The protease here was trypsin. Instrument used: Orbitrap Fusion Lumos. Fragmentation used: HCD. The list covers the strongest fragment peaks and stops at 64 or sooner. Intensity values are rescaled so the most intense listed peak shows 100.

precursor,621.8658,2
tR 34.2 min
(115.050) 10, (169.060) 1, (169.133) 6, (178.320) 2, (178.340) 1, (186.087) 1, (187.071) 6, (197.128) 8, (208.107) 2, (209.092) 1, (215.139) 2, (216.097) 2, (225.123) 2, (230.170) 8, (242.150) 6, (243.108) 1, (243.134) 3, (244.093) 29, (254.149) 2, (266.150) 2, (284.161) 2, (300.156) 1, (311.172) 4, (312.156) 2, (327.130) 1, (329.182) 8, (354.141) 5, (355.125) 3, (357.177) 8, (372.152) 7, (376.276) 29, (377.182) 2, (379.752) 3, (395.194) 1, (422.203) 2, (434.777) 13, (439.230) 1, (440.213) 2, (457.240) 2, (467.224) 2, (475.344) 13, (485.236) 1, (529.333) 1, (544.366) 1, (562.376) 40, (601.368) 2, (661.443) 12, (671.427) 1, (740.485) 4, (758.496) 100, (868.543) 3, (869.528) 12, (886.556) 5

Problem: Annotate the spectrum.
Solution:
ion	m/z
b2+	115.050
internal GE-H2O	169.060
internal PV-CO	169.133
internal GE	187.071
internal PV	197.128
internal EI-CO	215.139
a3+	216.097
internal EI-H2O	225.123
cleaved tag	230.170
internal IQ	242.150
internal EI	243.134
b3+	244.093
internal PVS-H2O	266.150
internal PVS	284.161
internal GEI	300.156
a4+	329.182
b4+	357.177
y1+	376.276
y5++	379.752
y6-H2O++	434.777
a5+	457.240
b5-H2O+	467.224
y2+	475.344
b5+	485.236
y3-H2O+	544.366
y3+	562.376
y4+	661.443
y5-H2O+	740.485
y5+	758.496
y6-H2O+	868.543
y6-NH3+	869.528
y6+	886.556

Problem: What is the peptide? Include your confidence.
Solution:
1. GGEIQPVSVK[TMT6plex]	confident

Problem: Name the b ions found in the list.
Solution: b2, b3, b4 and b5.

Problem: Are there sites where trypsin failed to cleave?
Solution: None were missed.

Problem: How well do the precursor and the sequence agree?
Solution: Computed m/z 621.8664, giving -1.0 ppm error.

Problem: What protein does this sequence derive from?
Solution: 10 kDa heat shock protein, mitochondrial (HSPE1, P61604), residues 57 to 66.